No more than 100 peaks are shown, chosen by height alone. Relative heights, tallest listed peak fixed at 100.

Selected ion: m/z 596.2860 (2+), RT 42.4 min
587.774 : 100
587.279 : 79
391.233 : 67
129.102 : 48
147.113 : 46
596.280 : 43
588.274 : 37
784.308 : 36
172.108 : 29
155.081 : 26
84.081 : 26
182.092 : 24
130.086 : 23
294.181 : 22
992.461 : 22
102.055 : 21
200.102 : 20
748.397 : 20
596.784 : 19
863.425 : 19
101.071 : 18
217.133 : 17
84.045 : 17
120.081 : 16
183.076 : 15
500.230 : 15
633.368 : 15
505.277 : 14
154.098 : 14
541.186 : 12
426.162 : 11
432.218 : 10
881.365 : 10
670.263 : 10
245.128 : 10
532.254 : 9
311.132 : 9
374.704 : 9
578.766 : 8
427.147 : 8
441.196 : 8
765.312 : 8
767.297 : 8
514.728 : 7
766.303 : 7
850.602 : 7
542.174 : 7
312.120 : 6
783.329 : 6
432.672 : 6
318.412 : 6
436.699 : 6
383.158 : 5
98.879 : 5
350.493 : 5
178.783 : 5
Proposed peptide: QAEDDKNPFK (high, 99%)
Modified residues: none
Molecular formula: C51H78N14O19
Theoretical neutral mass: 1190.5568 Da
Precursor mass error: +0.6 ppm
Matched intensity: 86%
Bonds covered: 9 of 9
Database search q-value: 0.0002
From protein: Uncharacterized protein (C3747_187g137c, A0A2V2V354)
Organism: Trypanosoma cruzi
Neutral mass: 1190.557 Da
Assignments: 84.045 imm E-H2O, 84.081 imm K-NH3, 101.071 a1, 102.055 imm E, 120.081 imm F, 129.102 y1-H2O, 130.086 y1-NH3, 147.113 y1, 172.108 a2, 182.092 b2-H2O, 183.076 b2-NH3, 200.102 b2, 217.133 internal PF-CO, 245.128 internal PF, 294.181 y2, 311.132 b3-H2O, 312.120 b3-NH3, 374.704 y6(2+), 391.233 y3, 426.162 b4-H2O, 427.147 b4-NH3, 432.218 y7(2+), 505.277 y4, 532.254 y9(2+), 541.186 b5-H2O, 542.174 b5-NH3, 587.279 parent-H2O(2+), 587.774 parent-NH3(2+), 588.274 parent-NH3(2+) iso1, 596.280 parent(2+), 596.784 parent(2+) iso1, 633.368 y5, 670.263 b6-NH3, 748.397 y6, 783.329 b7-H2O, 784.308 b7-NH3, 863.425 y7, 881.365 b8-NH3, 992.461 y8

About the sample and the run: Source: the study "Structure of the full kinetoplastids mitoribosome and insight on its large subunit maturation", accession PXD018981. Species listed for the study: Leishmania tarentolae and Trypanosoma cruzi cruzi. Protease: trypsin. What were the spectra measured on? Q Exactive.